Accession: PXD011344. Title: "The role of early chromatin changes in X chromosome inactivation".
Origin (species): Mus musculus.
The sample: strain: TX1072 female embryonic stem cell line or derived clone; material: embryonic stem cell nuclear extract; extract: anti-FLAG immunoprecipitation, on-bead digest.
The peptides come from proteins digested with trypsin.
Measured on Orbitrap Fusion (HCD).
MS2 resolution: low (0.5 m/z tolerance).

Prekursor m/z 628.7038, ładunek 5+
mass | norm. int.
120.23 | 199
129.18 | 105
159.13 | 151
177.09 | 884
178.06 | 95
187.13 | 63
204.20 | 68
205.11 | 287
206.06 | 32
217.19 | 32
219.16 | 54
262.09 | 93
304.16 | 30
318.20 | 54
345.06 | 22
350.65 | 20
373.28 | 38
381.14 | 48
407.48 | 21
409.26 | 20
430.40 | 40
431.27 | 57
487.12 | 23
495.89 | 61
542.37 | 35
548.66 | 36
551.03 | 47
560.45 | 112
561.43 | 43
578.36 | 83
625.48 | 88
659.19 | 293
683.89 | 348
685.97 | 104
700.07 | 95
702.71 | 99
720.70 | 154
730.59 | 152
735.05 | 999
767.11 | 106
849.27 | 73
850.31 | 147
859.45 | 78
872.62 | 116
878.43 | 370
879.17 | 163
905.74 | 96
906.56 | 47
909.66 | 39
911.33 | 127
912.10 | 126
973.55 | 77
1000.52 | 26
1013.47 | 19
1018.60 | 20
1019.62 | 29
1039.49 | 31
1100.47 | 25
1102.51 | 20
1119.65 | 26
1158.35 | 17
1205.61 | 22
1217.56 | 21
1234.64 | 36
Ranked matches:
#1 GFGFVSFERHEDAQKAVDEMNGKELNGK (firm, 99%)
Calculated mass: 3138.4829 Da | Bonds covered: 15 of 27 | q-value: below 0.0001 | Neutral mass: 3138.483 Da
Assignments: 120.23 imm F, 129.18 y1-H2O, 177.09 a2, 204.20 y2, 205.11 b2, 262.09 b3, 318.20 y3, 373.28 y7^2, 409.26 b4, 430.40 y8^2, 431.27 y4, 495.89 y9^2, 542.37 y5-H2O, 560.45 y5 or y10^2, 578.36 y16^3 or b6-NH3, 625.48 precursor-H2O^5, 702.71 y13^2, 767.11 y14^2, 849.27 y22^3, 859.45 y8, 878.43 y23^3, 911.33 y24^3, 1102.51 y10-NH3, 1119.65 y10, 1234.64 y11